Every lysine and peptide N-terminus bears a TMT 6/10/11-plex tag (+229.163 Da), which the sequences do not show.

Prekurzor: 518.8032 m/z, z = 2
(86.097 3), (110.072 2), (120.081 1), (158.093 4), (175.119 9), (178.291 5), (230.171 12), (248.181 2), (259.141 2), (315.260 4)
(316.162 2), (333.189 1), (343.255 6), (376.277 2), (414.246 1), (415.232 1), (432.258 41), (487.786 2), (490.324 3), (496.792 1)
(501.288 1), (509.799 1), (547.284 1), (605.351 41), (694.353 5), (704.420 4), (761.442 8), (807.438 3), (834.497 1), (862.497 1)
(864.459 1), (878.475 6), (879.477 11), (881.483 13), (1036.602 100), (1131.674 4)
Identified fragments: imm. L/I = 86.097, imm. F = 120.081, y1-NH3 = 158.093, y1 = 175.119, cleaved tag = 230.171, y2-NH3 = 259.141, a1 = 315.260, y3-NH3 = 316.162, y3 = 333.189, b1 = 343.255, y4-H2O = 414.246, y4-NH3 = 415.232, y4 = 432.258, b2 = 490.324, p-H2O++ = 509.799, y5 = 547.284, b3 = 605.351, y6 = 694.353, b4 = 704.420, b5 = 761.442, a6 = 834.497, b6 = 862.497, p = 1036.602
Rank 1: IFDVGTR
Confidence: high
Modifications: only the fixed ones; Elemental formula: C44[13C]4H78N11[15N]O13; Monoisotopic mass: 1035.5916 Da; Mass error: +0.3 ppm; Bonds covered: 6 of 6; Precursor neutral mass: 1035.592 Da; Stretches of unproven order: none

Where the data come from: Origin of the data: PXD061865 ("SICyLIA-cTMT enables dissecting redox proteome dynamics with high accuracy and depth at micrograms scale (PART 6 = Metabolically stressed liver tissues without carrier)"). The sample was prepared from Mus musculus. Recorded for this sample: strain: C57BL/6J background; material: liver; tmt channels: wild type and ob/ob mouse livers. The protease here was trypsin. Acquisition was done on Orbitrap Fusion Lumos. Processing: isotope clusters collapsed and converted to charge 1; other peaks left as measured.